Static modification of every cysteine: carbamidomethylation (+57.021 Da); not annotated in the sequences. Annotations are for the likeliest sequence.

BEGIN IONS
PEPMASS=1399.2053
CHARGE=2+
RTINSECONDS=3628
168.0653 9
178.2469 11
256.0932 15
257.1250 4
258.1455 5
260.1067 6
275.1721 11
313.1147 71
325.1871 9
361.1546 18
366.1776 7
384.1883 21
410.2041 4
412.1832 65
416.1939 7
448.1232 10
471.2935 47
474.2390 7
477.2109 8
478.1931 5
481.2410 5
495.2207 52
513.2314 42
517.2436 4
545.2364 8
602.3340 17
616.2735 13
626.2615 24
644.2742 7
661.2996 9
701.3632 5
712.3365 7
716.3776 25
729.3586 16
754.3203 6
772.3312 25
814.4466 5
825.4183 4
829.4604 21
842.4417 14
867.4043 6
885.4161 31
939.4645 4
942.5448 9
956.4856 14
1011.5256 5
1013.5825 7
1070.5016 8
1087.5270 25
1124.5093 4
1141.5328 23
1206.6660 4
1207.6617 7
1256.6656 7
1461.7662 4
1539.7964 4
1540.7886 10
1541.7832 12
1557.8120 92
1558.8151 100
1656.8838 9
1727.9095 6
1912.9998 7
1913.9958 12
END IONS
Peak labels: [(256.0932, "b2"), (257.1250, "GQA internal"), (258.1455, "y3-NH3"), (260.1067, "MQ internal"), (275.1721, "y3"), (313.1147, "b3"), (325.1871, "AVPG internal"), (361.1546, "TMQ internal"), (384.1883, "a4"), (412.1832, "b4"), (416.1939, "PGFN internal"), (471.2935, "y5"), (474.2390, "TMQI internal"), (495.2207, "b5-H2O"), (513.2314, "b5"), (545.2364, "PGFNE internal"), (602.3340, "y6"), (616.2735, "a6"), (626.2615, "b6-H2O"), (644.2742, "b6"), (716.3776, "y7"), (754.3203, "b7-H2O"), (772.3312, "b7"), (829.4604, "y8"), (867.4043, "b8-H2O"), (885.4161, "b8"), (942.5448, "y9"), (1013.5825, "y10"), (1070.5016, "b10"), (1124.5093, "b11-NH3"), (1141.5328, "b11"), (1256.6656, "y12"), (1539.7964, "y15-H2O"), (1540.7886, "y15-NH3"), (1541.7832, "y15-NH3 M+1"), (1557.8120, "y15"), (1558.8151, "y15 M+1"), (1656.8838, "y16"), (1727.9095, "y17"), (1912.9998, "y19"), (1913.9958, "y19 M+1")]
Potential peptides: {"(+26)-NDGVTMQIGQAVPGFNEALLNMPVGAK": 0.90}
Theoretical neutral mass: 2796.3939 Da
Explained intensity: 82%
Backbone bonds with an ion: 18 of 26
Precursor neutral mass: 2796.396 Da
Order taken from the database: N1-D2, G9-Q10, P13-F15, N16-E17, P23-V24, G25-K27

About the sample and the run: The biological source of the sample is Prevotella intermedia ATCC 25611 = DSM 20706. Digestion protease: trypsin. The instrument used was Orbitrap Fusion Lumos.